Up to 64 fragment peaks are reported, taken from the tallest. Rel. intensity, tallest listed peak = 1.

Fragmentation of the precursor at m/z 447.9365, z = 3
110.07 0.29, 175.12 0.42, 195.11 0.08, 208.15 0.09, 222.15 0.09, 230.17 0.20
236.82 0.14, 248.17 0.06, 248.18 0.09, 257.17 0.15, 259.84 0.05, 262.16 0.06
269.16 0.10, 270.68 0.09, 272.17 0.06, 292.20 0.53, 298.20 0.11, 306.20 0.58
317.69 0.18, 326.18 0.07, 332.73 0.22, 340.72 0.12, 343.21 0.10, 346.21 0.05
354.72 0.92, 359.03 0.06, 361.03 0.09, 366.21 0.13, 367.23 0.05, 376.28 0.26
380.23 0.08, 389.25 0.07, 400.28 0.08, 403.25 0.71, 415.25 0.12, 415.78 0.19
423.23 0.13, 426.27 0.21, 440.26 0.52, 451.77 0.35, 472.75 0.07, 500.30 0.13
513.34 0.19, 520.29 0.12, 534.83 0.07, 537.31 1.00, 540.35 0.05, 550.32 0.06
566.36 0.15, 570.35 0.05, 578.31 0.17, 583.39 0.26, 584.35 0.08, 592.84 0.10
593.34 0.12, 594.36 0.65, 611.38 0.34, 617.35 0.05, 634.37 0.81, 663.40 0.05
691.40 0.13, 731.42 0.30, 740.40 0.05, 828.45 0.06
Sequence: (tmt)-RGPAPPPPPAR (almost certain, 99%)
Modifications: a TMT 6/10/11-plex tag on the N-terminus | Theoretical neutral mass: 1340.7880 Da | Precursor error: -0.2 ppm | Backbone bonds with an ion: 8 of 10 | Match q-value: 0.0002 | Protein: Putative wiskott-aldrich syndrome protein (CTHT_0012580, G0S173) | Residues: 297-307 | Measured neutral mass: 1340.788 Da | Order taken from the database: R1-G2, P9-A10
Fragment annotation:
175.12: y1
195.11: int(PP)
222.15: b2(2+)
230.17: tag ion
262.16: b3-NH3(2+)
269.16: y5(2+)
270.68: b3(2+)
306.20: b4(2+)
317.69: y6(2+)
326.18: y3-NH3
343.21: y3
346.21: b5-NH3(2+)
354.72: b5(2+)
366.21: y7(2+)
403.25: b6(2+)
423.23: y4-NH3
426.27: b2-NH3
440.26: y4
451.77: b7(2+)
500.30: b8(2+)
520.29: y5-NH3
537.31: y5
540.35: b3
583.39: a4
584.35: b10(2+)
594.36: b4-NH3
611.38: b4
617.35: y6-NH3
634.37: y6
731.42: y7

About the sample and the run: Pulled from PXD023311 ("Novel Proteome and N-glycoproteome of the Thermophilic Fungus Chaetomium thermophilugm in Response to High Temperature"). Sampled organism(s): Thermochaetoides thermophila. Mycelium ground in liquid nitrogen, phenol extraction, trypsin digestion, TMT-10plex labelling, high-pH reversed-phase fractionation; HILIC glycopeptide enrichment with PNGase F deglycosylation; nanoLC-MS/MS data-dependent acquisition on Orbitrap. Experimental condition: strain: CGMCC 3.17990; material: mycelium; medium: CCM medium; time: 3 days growth; temperature: 30, 50 and 55 °C mixed in one TMT set; fraction: 15. Protein digestion was performed with trypsin. The instrument was Q Exactive Plus, and the fragmentation method was HCD.